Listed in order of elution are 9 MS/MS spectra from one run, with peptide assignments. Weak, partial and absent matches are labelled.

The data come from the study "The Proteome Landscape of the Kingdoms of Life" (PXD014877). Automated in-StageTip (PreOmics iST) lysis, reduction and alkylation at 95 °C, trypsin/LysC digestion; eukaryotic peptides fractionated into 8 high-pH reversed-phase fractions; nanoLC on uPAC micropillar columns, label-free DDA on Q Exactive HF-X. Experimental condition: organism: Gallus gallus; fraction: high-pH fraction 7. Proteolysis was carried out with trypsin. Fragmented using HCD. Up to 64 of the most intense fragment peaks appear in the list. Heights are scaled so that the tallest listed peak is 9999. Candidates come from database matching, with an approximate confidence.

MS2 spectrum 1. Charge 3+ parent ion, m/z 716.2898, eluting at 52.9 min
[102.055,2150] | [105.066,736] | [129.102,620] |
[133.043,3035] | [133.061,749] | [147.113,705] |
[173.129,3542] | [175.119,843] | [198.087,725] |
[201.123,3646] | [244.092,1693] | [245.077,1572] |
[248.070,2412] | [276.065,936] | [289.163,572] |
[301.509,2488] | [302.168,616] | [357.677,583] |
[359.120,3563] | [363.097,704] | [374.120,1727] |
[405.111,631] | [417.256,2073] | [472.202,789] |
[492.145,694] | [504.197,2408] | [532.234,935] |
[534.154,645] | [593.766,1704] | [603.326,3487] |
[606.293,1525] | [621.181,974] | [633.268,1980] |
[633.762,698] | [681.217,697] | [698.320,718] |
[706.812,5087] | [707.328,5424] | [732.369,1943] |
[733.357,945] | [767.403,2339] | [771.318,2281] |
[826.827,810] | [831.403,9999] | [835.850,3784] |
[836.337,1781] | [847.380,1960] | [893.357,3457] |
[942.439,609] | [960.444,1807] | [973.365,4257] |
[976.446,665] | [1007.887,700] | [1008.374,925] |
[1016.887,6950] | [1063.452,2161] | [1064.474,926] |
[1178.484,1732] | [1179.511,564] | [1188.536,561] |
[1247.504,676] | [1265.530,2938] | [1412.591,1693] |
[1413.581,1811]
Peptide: ISC[Carbamidomethyl]DEEFSDSEDEGEGGRK at M+1
Certainty: 0.99
Peak annotations: 102.055 (imm. E), 129.102 (y1-H2O), 133.043 (imm. C(cam)), 147.113 (y1), 173.129 (a2), 201.123 (b2), 244.092 (int. GEG), 245.077 (int. DE), 248.070 (int. SC[Carbamidomethyl]), 276.065 (int. C[Carbamidomethyl]D), 302.168 (y6++), 357.677 (y7-H2O++), 363.097 (int. SC[Carbamidomethyl]D), 374.120 (int. DEE), 405.111 (int. C[Carbamidomethyl]DE), 417.256 (y4), 532.234 (y10++), 534.154 (int. C[Carbamidomethyl]DEE), 603.326 (y6), 633.268 (y12++), 706.812 (y13++), 732.369 (y7), 771.318 (y14++), 826.827 (y15-H2O++), 835.850 (y15++), 847.380 (y8), 893.357 (y16++), 973.365 (y17++), 976.446 (y9), 1007.887 (y18-H2O++), 1008.374 (y18-NH3++), 1016.887 (y18++), 1063.452 (y10), 1178.484 (y11), 1247.504 (y12-H2O), 1265.530 (y12), 1412.591 (y13)

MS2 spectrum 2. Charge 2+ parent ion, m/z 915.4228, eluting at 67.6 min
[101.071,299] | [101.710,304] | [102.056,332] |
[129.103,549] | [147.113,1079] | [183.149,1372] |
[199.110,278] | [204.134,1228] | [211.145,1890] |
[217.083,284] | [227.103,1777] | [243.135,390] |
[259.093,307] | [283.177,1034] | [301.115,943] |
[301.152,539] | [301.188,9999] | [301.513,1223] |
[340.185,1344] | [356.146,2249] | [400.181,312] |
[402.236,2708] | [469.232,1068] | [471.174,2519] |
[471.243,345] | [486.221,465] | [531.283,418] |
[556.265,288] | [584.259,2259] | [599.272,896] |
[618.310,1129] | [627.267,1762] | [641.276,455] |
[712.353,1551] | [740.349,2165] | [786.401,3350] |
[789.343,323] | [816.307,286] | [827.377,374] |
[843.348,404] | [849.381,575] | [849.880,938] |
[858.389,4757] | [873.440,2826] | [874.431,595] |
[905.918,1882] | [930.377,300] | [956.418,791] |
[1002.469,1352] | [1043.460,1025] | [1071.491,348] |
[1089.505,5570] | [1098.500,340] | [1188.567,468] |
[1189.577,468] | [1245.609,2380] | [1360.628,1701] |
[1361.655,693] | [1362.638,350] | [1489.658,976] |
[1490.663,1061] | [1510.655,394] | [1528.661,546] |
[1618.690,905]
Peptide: LPEEDGVSESPASETPGK at M+1
Certainty: 0.90
Peak annotations: 102.056 (imm. E), 129.103 (y1-H2O), 147.113 (y1), 183.149 (a2), 199.110 (int. TP), 204.134 (y2), 211.145 (b2), 217.083 (int. SE), 227.103 (int. PE), 259.093 (int. EE), 283.177 (y3-H2O), 301.188 (y3), 340.185 (b3), 356.146 (int. PEE), 402.236 (y4), 469.232 (b4), 471.174 (int. PEED), 486.221 (int. PASET), 531.283 (y5), 556.265 (a5), 584.259 (b5), 618.310 (y6), 627.267 (int. PEEDGV), 641.276 (b6), 712.353 (a7), 740.349 (b7), 786.401 (y8), 827.377 (b8), 849.381 (y17-H2O++), 849.880 (y17-NH3++), 858.389 (y17++), 873.440 (y9), 905.918 (p-H2O++), 956.418 (b9), 1002.469 (y10), 1043.460 (b10), 1071.491 (y11-H2O), 1089.505 (y11), 1188.567 (y12), 1189.577 (y12 isotope), 1245.609 (y13), 1360.628 (y14), 1489.658 (y15), 1490.663 (y15 isotope), 1510.655 (b15-H2O), 1528.661 (b15), 1618.690 (y16)

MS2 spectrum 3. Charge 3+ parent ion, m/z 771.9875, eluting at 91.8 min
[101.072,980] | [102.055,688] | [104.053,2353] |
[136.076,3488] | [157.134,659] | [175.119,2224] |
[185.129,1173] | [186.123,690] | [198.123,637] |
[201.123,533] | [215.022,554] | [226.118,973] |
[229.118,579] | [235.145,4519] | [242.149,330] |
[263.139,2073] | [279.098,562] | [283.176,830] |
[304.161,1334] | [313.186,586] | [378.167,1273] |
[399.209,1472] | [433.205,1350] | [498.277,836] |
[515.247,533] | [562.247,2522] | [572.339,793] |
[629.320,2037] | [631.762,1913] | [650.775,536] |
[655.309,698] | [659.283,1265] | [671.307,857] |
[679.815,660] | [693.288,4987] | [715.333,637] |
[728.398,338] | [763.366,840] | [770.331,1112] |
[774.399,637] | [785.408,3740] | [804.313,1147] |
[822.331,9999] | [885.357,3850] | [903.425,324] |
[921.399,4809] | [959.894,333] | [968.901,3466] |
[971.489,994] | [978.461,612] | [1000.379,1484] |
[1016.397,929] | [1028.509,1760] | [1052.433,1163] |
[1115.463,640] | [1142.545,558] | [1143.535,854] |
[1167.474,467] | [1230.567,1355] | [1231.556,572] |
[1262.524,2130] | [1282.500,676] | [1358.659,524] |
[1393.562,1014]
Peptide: VYDPK[Carbamidomethyl]NEEDDMVEMEEER
Certainty: 0.60
Alternatives: VYDPKNE[Carbamidomethyl]EDDMVEMEEER (prob. 0.05); other (prob. 0.35)
Peak annotations (best match): 102.055 (imm. E), 104.053 (imm. M), 136.076 (imm. Y), 175.119 (y1), 201.123 (int. VE-CO), 229.118 (int. VE), 235.145 (a2), 263.139 (b2), 279.098 (int. YD), 283.176 (int. PK[Carbamidomethyl]), 304.161 (y2), 378.167 (b3), 433.205 (y3), 562.247 (y4), 631.762 (b10++), 655.309 (int. PK[Carbamidomethyl]NEE), 693.288 (y5), 770.331 (int. PK[Carbamidomethyl]NEED), 804.313 (y6-H2O), 822.331 (y6), 903.425 (b7), 921.399 (y7), 959.894 (y15-H2O++), 968.901 (y15++), 1052.433 (y8), 1167.474 (y9), 1262.524 (b10), 1282.500 (y10), 1393.562 (b11)

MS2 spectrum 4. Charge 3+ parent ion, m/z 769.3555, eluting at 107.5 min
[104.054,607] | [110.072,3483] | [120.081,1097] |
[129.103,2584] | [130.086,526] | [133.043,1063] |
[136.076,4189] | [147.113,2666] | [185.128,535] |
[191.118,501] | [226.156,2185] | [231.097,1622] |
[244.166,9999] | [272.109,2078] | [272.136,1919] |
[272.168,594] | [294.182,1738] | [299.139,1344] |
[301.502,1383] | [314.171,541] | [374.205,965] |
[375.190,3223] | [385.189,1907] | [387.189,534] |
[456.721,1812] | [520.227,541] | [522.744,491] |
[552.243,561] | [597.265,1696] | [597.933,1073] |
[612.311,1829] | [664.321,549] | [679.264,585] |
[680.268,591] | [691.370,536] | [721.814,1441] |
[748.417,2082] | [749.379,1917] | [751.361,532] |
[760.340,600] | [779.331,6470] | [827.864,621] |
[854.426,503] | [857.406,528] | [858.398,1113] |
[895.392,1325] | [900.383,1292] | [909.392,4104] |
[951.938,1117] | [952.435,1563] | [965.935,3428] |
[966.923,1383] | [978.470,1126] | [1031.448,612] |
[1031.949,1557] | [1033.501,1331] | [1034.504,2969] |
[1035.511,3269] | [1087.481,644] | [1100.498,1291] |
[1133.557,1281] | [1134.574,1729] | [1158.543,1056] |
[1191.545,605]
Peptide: RDPTAAHYMFHDDPYLMPK at M+1
Certainty: 0.99
Peak annotations: 104.054 (imm. M), 110.072 (imm. H), 120.081 (imm. F), 129.103 (y1-H2O), 130.086 (y1-NH3), 136.076 (imm. Y), 147.113 (y1), 226.156 (y2-H2O), 244.166 (y2), 272.136 (b2), 375.190 (b7++), 456.721 (b8++), 612.311 (b6), 721.814 (b12++), 748.417 (y6), 749.379 (b7), 779.331 (b13++), 827.864 (b14++), 900.383 (b15-H2O++), 909.392 (b15++), 965.935 (b16++), 978.470 (y8), 1031.448 (b17++), 1031.949 (b17++ isotope)

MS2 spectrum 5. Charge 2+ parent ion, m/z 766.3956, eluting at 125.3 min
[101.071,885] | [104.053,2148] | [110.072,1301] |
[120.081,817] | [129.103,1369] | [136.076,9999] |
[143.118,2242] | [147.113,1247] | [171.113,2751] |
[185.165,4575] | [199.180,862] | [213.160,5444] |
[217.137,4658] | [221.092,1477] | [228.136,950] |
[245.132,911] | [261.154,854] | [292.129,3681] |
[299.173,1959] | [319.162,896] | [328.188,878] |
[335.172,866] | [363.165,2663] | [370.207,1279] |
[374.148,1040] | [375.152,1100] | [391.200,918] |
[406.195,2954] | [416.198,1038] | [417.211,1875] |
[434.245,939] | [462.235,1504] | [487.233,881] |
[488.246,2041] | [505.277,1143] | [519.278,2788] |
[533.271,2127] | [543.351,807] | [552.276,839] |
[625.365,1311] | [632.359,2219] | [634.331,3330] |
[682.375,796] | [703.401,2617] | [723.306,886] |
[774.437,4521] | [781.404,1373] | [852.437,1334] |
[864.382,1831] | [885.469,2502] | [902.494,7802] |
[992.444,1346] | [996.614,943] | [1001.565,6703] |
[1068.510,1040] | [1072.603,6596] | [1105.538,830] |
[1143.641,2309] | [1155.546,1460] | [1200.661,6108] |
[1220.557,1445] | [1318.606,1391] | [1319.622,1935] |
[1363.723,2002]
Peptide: VLVDLQSYNDHTK
Certainty: 0.80
Alternatives: other (prob. 0.20)
Peak annotations: 101.071 (imm. Q), 110.072 (imm. H), 129.103 (y1-H2O), 136.076 (imm. Y), 147.113 (y1), 185.165 (a2), 213.160 (b2), 328.188 (int. LVD), 864.382 (y7), 992.444 (y8), 1105.538 (y9), 1220.557 (y10), 1319.622 (y11)

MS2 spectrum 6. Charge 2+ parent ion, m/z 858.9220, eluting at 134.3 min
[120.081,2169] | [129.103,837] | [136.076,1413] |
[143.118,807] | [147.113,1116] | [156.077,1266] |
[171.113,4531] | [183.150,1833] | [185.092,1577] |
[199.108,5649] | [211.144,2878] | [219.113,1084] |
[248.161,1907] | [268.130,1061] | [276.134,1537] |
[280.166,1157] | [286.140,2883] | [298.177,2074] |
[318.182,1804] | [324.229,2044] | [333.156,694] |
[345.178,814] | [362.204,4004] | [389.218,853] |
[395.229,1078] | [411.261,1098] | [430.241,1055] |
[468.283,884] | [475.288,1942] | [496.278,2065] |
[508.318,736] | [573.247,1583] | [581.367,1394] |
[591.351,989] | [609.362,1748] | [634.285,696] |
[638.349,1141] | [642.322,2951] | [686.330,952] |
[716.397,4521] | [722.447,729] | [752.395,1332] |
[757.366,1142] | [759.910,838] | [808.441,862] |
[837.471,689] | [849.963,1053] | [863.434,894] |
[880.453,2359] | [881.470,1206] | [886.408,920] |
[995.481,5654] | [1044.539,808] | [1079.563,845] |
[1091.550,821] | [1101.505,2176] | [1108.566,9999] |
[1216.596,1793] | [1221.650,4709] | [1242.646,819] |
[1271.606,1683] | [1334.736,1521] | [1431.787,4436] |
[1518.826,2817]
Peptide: AVFQGLSQEALSAC[Carbamidomethyl]VH
Certainty: 0.99
Peak annotations: 120.081 (imm. F), 143.118 (a2), 156.077 (y1), 171.113 (b2), 318.182 (b3), 573.247 (y5), 686.330 (y6), 757.366 (y7), 886.408 (y8), 1101.505 (y10), 1271.606 (y12)

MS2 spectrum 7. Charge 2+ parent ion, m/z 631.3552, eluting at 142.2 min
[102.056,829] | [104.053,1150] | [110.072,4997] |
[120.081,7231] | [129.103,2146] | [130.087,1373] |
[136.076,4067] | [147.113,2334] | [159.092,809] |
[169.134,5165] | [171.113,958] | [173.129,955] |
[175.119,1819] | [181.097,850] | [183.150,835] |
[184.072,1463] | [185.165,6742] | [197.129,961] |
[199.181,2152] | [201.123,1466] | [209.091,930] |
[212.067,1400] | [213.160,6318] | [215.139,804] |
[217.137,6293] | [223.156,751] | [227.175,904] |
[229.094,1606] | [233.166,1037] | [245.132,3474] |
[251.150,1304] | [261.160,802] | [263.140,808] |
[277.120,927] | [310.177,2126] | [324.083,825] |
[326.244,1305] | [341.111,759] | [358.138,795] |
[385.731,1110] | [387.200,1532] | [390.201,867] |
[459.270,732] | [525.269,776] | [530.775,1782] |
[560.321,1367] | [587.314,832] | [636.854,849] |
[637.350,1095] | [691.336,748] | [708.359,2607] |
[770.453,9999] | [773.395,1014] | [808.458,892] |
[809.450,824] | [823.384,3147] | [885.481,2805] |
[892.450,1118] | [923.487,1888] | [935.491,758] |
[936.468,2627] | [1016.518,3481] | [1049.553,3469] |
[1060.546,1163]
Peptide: IVLLDS[Dehydrated]SLEYK
Certainty: 0.30
Alternatives: IVLLDSS[Dehydrated]LEYK (prob. 0.30); IVLLDSSLE[Dehydrated]YK (prob. 0.20); other (prob. 0.20)
Peak annotations (best match): 102.056 (imm. E), 129.103 (y1-H2O), 130.087 (y1-NH3), 136.076 (imm. Y), 147.113 (y1), 185.165 (a2), 213.160 (b2), 310.177 (y2), 326.244 (b3), 691.336 (y6-NH3), 708.359 (y6), 823.384 (y7), 936.468 (y8), 1049.553 (y9)

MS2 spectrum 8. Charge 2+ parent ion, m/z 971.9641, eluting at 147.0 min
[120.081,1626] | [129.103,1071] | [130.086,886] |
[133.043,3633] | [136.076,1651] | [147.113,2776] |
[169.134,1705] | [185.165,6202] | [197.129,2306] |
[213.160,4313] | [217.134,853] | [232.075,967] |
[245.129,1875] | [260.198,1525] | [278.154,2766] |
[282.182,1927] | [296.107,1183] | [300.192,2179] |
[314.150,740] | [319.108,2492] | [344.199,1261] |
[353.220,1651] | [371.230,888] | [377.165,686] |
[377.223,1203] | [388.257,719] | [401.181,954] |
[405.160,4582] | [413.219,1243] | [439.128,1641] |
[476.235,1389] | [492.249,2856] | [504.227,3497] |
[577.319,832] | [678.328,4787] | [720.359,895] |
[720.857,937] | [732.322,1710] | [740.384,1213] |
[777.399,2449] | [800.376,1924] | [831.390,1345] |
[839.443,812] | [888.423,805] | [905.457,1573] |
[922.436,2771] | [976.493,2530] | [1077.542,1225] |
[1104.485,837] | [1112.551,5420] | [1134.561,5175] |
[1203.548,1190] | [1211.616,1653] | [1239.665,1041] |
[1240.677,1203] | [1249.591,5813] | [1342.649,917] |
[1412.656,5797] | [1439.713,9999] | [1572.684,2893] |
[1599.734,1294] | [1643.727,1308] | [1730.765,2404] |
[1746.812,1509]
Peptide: VPFC[Carbamidomethyl]PMVGSEVYSTEIK
Certainty: 0.90
Peak annotations: 120.081 (imm. F), 129.103 (y1-H2O), 130.086 (y1-NH3), 133.043 (imm. C(cam)), 136.076 (imm. Y), 147.113 (y1), 169.134 (a2), 197.129 (b2), 260.198 (y2), 344.199 (b3), 371.230 (y3-H2O), 405.160 (int. PFC[Carbamidomethyl]), 476.235 (y8-NH3++), 504.227 (b4), 577.319 (y5), 720.359 (y13++), 720.857 (y13++ isotope), 732.322 (b6), 740.384 (y6), 800.376 (y14++), 831.390 (b7), 922.436 (y16++), 1104.485 (b10), 1112.551 (y10), 1203.548 (b11), 1211.616 (y11), 1342.649 (y12), 1439.713 (y13), 1599.734 (y14), 1746.812 (y15)
Another precursor seems to contribute: LVSAC[Carbamidomethyl]YDGTAQVWDVMK, 2+, precursor 971.96. Ions: 213.160 (b2), 278.154 (y2), 300.192 (b3), 377.223 (y3), 492.249 (y4), 678.328 (y5), 777.399 (y6), 905.457 (y7), 976.493 (y8), 1077.542 (y9), 1134.561 (y10), 1249.591 (y11), 1412.656 (y12), 1572.684 (y13), 1643.727 (y14), 1730.765 (y15)

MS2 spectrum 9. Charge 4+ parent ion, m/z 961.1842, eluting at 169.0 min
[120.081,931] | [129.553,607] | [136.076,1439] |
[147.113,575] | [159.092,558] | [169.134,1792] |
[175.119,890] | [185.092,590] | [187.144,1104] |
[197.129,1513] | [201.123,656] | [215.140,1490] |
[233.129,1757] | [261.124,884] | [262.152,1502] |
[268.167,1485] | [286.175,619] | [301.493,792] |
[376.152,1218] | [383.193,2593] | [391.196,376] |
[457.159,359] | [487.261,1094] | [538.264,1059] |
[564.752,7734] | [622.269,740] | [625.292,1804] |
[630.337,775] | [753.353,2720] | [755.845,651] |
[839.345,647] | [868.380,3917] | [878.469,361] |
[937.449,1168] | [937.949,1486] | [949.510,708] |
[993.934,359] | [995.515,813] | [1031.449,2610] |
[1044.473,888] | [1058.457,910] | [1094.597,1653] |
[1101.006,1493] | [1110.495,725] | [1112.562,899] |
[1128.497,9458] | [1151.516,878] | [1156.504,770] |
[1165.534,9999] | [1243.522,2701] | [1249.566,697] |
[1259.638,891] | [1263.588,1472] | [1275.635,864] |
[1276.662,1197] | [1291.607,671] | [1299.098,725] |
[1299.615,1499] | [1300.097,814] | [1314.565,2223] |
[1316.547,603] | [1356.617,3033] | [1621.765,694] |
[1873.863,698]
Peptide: ITAAEALAHAYFAQYHDPDDEPVADPYDQSFESR at M+2
Certainty: 0.99
Peak annotations: 120.081 (imm. F), 136.076 (imm. Y), 175.119 (y1), 187.144 (a2), 197.129 (b2-H2O), 215.140 (b2), 261.124 (y4-NH3++), 262.152 (y2), 268.167 (b3-H2O), 286.175 (b3), 376.152 (int. DPY), 383.193 (int. PVAD), 391.196 (y3), 457.159 (int. PDDE), 538.264 (y4), 564.752 (y9++), 622.269 (y10++), 625.292 (y5), 753.353 (y6), 755.845 (y13++), 868.380 (y7), 878.469 (b9), 937.449 (b17++), 937.949 (b17++ isotope), 949.510 (b10), 1031.449 (y8), 1101.006 (b20++), 1110.495 (y9-H2O), 1112.562 (b11), 1128.497 (y9), 1156.504 (b21-H2O++), 1165.534 (b21++), 1243.522 (y10), 1259.638 (b12), 1263.588 (b23++), 1299.098 (b24++), 1314.565 (y11), 1356.617 (b25++), 1873.863 (b17)